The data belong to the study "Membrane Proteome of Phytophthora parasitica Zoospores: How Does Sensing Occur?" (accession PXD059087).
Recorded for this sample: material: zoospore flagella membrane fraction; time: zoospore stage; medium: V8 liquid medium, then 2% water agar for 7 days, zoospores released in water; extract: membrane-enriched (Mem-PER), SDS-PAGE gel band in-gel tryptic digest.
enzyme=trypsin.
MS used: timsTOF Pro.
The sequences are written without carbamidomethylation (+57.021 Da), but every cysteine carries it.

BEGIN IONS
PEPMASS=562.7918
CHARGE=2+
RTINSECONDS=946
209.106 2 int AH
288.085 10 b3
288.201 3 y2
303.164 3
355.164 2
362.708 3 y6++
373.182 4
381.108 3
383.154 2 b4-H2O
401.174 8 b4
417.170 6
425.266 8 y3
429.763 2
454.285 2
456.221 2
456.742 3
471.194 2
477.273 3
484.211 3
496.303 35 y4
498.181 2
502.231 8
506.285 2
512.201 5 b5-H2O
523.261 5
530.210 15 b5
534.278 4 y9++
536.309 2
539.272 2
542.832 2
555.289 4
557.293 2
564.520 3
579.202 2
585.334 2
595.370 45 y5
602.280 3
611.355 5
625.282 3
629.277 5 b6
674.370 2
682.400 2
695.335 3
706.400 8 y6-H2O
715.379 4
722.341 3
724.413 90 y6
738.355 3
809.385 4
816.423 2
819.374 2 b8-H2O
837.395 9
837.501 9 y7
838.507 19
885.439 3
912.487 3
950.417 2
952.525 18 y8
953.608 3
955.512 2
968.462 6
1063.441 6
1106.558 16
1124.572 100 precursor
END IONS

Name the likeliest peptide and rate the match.
GDDLEVAHLR, probability 99%

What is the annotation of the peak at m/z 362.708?
m/z 362.708 is y6++: the last 6 residues (EVAHLR), charge 2+.

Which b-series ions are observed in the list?
b3, b4, b5 and b6.